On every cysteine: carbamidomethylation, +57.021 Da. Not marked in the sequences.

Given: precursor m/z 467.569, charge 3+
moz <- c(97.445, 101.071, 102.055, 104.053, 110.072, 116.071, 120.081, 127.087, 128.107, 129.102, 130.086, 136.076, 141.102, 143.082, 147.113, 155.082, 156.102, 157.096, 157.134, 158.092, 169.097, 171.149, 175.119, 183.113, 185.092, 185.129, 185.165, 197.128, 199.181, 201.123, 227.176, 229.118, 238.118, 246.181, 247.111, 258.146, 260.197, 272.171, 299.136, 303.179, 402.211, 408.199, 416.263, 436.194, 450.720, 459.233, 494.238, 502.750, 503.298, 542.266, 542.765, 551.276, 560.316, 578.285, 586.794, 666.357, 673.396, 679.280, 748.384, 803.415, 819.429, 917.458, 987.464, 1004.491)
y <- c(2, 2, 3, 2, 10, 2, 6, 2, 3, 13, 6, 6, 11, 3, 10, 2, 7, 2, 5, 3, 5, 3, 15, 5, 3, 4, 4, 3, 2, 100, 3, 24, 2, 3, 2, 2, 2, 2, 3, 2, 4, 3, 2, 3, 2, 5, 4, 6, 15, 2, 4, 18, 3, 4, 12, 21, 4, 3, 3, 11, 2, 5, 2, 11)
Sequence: DIAPSNHYSLQR
ID confidence: 0.99
Calculated monoisotopic mass: 1399.6844 Da; Intensity explained: 74%; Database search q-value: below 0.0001; Source protein: 2-hydroxyacylsphingosine 1-beta-galactosyltransferase (Ugt8, Q64676); Position in protein: 61-72; Species: Mus musculus; Observed mass: 1399.685 Da; Order not fixed by the main ion series: D1-I2
What each peak is: 175.119 -> y(1); 303.179 -> y(2); 416.263 -> y(3); 503.298 -> y(4); 666.357 -> y(5); 803.415 -> y(6); 402.211 -> y(6)^2; 917.458 -> y(7); 459.233 -> y(7)^2; 1004.491 -> y(8); 502.750 -> y(8)^2; 551.276 -> y(9)^2; 586.794 -> y(10)^2; 229.118 -> b(2); 158.092 -> y(1)-NH3; 450.720 -> y(7)-NH3^2; 987.464 -> y(8)-NH3; 494.238 -> y(8)-NH3^2; 542.266 -> y(9)-H2O^2; 542.765 -> y(9)-NH3^2; 578.285 -> y(10)-NH3^2; 201.123 -> a(2); 141.102 -> int AP-CO; 157.096 -> int PS-CO; 157.134 -> int IA-CO; 169.097 -> int AP; 185.092 -> int PS; 185.129 -> int IA; 299.136 -> int PSN; 436.194 -> int PSNH; 101.071 -> immonium Q; 110.072 -> immonium H; 136.076 -> immonium Y

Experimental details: Sample organism: Mus musculus. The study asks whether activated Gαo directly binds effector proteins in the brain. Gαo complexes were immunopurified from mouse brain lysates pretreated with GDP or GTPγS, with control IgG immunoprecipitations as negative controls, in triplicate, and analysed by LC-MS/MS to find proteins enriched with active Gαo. Conditions of this sample: material: whole brain lysate immunoprecipitate; treatment: anti-Gαo IP, GTPγS; dose: 100 µM nucleotide; extract: gel plug in-gel tryptic digest. The enzyme used for digestion was trypsin. Instrument: Q Exactive Plus, HCD.